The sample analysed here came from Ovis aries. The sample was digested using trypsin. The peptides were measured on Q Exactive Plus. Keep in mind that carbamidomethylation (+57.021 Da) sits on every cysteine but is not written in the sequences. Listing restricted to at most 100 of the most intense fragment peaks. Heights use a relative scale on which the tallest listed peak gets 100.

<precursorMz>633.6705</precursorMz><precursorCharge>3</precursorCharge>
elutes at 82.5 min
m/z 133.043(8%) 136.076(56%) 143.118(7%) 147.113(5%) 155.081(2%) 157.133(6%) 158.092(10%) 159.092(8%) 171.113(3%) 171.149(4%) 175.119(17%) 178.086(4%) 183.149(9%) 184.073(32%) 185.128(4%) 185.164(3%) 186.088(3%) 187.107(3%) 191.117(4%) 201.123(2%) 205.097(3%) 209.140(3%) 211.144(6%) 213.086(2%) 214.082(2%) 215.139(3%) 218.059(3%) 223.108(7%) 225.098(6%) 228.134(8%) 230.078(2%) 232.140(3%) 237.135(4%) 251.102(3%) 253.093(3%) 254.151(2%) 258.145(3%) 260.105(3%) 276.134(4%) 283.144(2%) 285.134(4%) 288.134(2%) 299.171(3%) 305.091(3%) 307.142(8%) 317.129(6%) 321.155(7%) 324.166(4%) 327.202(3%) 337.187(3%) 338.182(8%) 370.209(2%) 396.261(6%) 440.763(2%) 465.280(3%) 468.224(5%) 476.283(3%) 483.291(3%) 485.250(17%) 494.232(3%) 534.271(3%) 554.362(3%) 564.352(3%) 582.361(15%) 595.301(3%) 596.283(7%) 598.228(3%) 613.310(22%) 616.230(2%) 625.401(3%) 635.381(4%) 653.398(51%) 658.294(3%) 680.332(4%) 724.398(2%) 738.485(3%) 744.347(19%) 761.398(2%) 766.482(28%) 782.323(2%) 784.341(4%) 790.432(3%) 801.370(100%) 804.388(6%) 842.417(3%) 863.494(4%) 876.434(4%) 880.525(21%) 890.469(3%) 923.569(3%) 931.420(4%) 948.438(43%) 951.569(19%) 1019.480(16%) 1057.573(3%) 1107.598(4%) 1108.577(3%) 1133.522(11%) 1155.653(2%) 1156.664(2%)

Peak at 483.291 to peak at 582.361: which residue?
A difference of 99.070 is observed; it matches valine (V), residue mass 99.068.

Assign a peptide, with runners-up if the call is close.
KGPISVAINAFGMQFYR (99%)

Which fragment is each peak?
immonium Y: 136.076
internal-VA-CO: 143.118
internal-GP: 155.081
internal-AI-CO: 157.133
y1-NH3: 158.092
internal-VA: 171.113
y1: 175.119
internal-PI-CO: 183.149
internal-AI: 185.128
internal-NA: 186.088
internal-SV: 187.107
internal-IS: 201.123
internal-FG: 205.097
internal-PI: 211.144
internal-IN: 228.134
internal-SVA: 258.145
internal-MQ: 260.105
internal-QF: 276.134
internal-AIN: 299.171
internal-GMQ: 317.129
y2-NH3: 321.155
b7²⁺: 327.202
y2: 338.182
internal-AINA: 370.209
b4: 396.261
b9²⁺: 440.763
b5-H2O: 465.280
y3-NH3: 468.224
b10²⁺: 476.283
b5: 483.291
y3: 485.250
a6: 554.362
b6-H2O: 564.352
b6: 582.361
y4-H2O: 595.301
y4-NH3: 596.283
y4: 613.310
a7: 625.401
b7: 653.398
a8: 738.485
y5: 744.347
b8: 766.482
y6-NH3: 784.341
y6: 801.370
b9-NH3: 863.494
b9: 880.525
a10: 923.569
y7-NH3: 931.420
y7: 948.438
b10: 951.569
y8: 1019.480
y9: 1133.522
b12: 1155.653
b12+i: 1156.664

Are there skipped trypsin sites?
1, after K1.